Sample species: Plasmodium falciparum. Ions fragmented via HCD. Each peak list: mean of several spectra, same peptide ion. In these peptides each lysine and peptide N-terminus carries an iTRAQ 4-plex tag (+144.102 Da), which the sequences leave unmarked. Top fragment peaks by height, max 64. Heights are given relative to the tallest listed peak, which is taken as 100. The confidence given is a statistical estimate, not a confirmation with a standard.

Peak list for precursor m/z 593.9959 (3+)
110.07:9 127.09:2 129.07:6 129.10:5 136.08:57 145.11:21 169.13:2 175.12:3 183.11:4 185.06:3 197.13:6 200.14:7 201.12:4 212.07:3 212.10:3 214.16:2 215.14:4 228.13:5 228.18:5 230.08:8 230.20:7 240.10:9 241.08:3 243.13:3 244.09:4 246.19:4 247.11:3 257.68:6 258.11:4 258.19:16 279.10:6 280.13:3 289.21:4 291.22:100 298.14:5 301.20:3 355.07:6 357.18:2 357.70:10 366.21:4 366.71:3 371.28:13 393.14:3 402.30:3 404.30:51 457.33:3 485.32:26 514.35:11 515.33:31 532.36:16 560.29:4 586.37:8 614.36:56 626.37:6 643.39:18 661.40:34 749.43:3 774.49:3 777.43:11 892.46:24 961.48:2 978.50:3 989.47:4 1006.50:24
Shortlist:
* LLNEYDNIEQLK - secure, 99%
PTMs: only the fixed ones | Formula: C74[13C]6H130N18[15N]2O25 | Calculated mass: 1778.9658 Da | Share of listed intensity explained: 82% | Residues whose order the peaks leave open: none
Peaks accounted for: 136.08 imm(Y), 145.11 cleaved tag, 200.14 int LN-CO, 215.14 int IE-CO, 228.13 int LN, 230.08 int DN, 230.20 a1, 240.10 int EQ-H2O, 243.13 int IE, 244.09 int NE, 258.11 int EQ, 258.19 b1, 279.10 int YD, 291.22 y1, 357.18 int LNE, 371.28 b2, 393.14 int YDN, 404.30 y2, 457.33 a3, 485.32 b3, 514.35 y3-H2O, 515.33 y3-NH3, 532.36 y3, 586.37 a4, 614.36 b4, 643.39 y4-H2O, 661.40 y4, 749.43 a5, 774.49 y5, 777.43 b5, 892.46 b6, 978.50 a7, 989.47 b7-NH3, 1006.50 b7